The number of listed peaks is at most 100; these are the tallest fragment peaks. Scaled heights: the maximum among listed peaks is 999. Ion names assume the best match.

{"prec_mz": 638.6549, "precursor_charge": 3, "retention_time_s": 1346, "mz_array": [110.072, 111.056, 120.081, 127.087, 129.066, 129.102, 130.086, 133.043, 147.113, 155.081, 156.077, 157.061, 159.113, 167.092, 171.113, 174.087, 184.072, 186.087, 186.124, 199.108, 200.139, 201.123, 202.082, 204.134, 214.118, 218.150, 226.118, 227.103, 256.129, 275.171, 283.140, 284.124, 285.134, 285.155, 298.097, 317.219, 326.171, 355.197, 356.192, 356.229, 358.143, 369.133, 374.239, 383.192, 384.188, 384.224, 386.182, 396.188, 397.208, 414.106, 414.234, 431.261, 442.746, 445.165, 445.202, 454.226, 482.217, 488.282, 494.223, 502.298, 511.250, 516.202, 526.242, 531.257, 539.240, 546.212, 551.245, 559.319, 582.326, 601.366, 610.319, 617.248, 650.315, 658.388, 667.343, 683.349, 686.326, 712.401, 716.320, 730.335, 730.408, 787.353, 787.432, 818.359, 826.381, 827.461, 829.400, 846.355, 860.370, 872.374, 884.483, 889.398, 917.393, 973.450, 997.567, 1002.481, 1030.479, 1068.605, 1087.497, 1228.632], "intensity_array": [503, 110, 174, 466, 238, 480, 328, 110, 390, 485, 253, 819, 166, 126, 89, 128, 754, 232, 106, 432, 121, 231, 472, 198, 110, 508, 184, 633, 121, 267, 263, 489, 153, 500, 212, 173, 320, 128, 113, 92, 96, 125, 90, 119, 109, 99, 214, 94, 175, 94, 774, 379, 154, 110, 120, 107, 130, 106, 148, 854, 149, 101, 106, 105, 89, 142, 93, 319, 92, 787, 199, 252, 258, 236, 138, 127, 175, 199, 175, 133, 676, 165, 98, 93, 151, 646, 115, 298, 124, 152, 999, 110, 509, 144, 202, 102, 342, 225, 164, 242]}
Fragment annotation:
m/z 110.072: imm(H)
m/z 120.081: imm(F)
m/z 127.087: int(GP-CO)
m/z 129.102: y1-H2O
m/z 130.086: y1-NH3
m/z 133.043: imm(C(cam))
m/z 147.113: y1
m/z 155.081: int(GP)
m/z 159.113: y3^2
m/z 171.113: int(LG)
m/z 174.087: a2
m/z 184.072: b2-H2O
m/z 186.087: int(AN)
m/z 186.124: int(NV-CO)
m/z 199.108: int(PE-CO)
m/z 200.139: y2-H2O
m/z 201.123: y2-NH3
m/z 202.082: b2
m/z 214.118: int(NV)
m/z 218.150: y2
m/z 227.103: int(PE)
m/z 283.140: b3-H2O
m/z 284.124: int(GPE)
m/z 285.134: int(FH)
m/z 285.155: int(VAN)
m/z 298.097: int(HC(cam))
m/z 317.219: y3
m/z 326.171: int(PEV)
m/z 356.192: int(ANVA)
m/z 369.133: int(HC(cam)A)
m/z 383.192: int(GPEV)
m/z 384.188: b4-H2O
m/z 384.224: int(VANV)
m/z 386.182: int(TFH)
m/z 397.208: int(LGPE)
m/z 414.234: y8^2
m/z 431.261: y4
m/z 442.746: y9^2
m/z 445.165: int(FHC(cam))
m/z 482.217: int(HC(cam)AL)
m/z 502.298: y5
m/z 511.250: int(PEVAN)
m/z 516.202: int(FHC(cam)A)
m/z 531.257: b5-H2O
m/z 546.212: int(TFHC(cam))
m/z 601.366: y6
m/z 610.319: int(PEVANV)
m/z 683.349: y13^2
m/z 686.326: b6
m/z 712.401: y7-H2O
m/z 730.408: y7
m/z 818.359: a7
m/z 827.461: y8
m/z 846.355: b7
m/z 884.483: y9
m/z 889.398: a8
m/z 917.393: b8
m/z 997.567: y10
m/z 1002.481: a9
m/z 1030.479: b9
m/z 1068.605: y11
m/z 1087.497: b10
m/z 1228.632: y12
Likeliest peptide: (cam)-GSVTFHC(cam)ALGPEVANVAK (prob. 70%); anything else (prob. 30%)
Observed mass: 1912.943 Da

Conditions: Sample species: Homo sapiens. Experimental condition: material: sputum. The protease here was trypsin. The measurements were made on Q Exactive HF.